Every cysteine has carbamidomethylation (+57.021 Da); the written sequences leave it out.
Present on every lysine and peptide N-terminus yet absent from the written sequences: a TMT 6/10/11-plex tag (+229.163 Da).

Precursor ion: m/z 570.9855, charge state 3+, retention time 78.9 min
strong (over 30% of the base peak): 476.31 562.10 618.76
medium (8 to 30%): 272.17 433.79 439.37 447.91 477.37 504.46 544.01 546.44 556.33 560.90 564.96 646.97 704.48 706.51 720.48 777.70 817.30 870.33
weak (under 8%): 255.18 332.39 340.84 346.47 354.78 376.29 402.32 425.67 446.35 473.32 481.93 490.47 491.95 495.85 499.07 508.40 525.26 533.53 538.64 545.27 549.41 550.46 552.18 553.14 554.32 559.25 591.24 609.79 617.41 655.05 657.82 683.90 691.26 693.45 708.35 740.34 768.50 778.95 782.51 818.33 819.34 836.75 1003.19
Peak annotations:
y2 +PR	272.17
y4 +GF	476.31
y5 +D	591.24
y6 +L	704.48
y7 +L	817.30
b4	708.35
b5^2 +W	447.91
b6^2 +L	504.46
b7^2 +L	560.90
b8^2 +D	618.76
b9^2 +G	646.97
b10^2 +F	720.48
y2-NH3	255.18
b3-NH3	554.32
prec-H2O^3	564.96
y4 M+1	477.37
y7 M+1	818.33
Putative IDs:
#1 RGQHWLLDGFPR (prob. 0.99)
Modified residues: only the fixed ones | Formula: C76[13C]4H120N23[15N]O18 | Share of listed intensity explained: 50% | Cleavages seen: 7 of 11 | Neutral mass: 1709.935 Da | Order not shown by the fragments: R1-H4, P11-R12

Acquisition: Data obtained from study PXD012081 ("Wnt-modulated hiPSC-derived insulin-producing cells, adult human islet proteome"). Sample species: Homo sapiens. For digestion, trypsin was used. The instrument in this experiment was Orbitrap Fusion; ions were fragmented by CID. Fragment m/z values are accurate only to about 0.5.